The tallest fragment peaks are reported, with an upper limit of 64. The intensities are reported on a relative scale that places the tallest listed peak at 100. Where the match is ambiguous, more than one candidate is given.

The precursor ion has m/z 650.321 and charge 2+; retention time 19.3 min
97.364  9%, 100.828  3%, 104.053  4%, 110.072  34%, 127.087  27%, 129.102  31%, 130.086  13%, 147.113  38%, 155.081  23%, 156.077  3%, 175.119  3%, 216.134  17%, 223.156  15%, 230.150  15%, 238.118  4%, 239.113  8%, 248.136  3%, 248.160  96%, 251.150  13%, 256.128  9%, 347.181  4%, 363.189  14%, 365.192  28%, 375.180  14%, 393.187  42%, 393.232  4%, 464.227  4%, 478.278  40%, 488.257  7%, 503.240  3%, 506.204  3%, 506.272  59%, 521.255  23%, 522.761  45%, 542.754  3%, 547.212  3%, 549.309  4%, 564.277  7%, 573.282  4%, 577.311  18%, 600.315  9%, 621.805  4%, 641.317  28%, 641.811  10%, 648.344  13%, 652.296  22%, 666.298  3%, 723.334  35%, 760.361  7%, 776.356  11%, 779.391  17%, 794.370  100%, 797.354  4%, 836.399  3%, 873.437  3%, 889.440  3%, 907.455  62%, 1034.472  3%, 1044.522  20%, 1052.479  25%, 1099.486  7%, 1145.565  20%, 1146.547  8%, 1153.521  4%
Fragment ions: y1 at 147.113; y2 at 248.160; y3 at 363.189; y4 at 464.227; y5 at 521.255; y6 at 652.296; y7 at 723.334; y8 at 794.370; y9 at 907.455; y10 at 1044.522; y10++ at 522.761; y11 at 1145.565; y11++ at 573.282; y12++ at 621.805; b2 at 155.081; b3 at 256.128; b4 at 393.187; b5 at 506.272; b6 at 577.311; b7 at 648.344; b8 at 779.391; b9 at 836.399; b11 at 1052.479; b12 at 1153.521; y1-H2O at 129.102; y1-NH3 at 130.086; y2-H2O at 230.150; y5-H2O at 503.240; y8-H2O at 776.356; y9-H2O at 889.440; y11-H2O++ at 564.277; b3-H2O at 238.118; b4-H2O at 375.180; b5-H2O at 488.257; b11-H2O at 1034.472; a2 at 127.087; a4 at 365.192; a5 at 478.278; precursor-H2O++ at 641.317; precursor-NH3++ at 641.811; int HI-CO at 223.156; int TH at 239.113; int HI at 251.150; imm(M) at 104.053; imm(H) at 110.072
Peptide call: GPTHIAAMGTDTK
Posterior probability: 99%
Chemical formula: C54H90N16O19S; Intensity explained: 91%; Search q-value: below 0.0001; Taxon: Paracoccus denitrificans; Measured neutral mass: 1298.627 Da; Residues whose order the peaks leave open: none

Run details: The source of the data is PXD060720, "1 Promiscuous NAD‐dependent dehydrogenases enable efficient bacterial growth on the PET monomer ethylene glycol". The sample under study is from Paracoccus denitrificans SD1. Recorded for this sample: material: cells. Digestion: trypsin. Fragmentation: HCD; instrument: Orbitrap Exploris 480.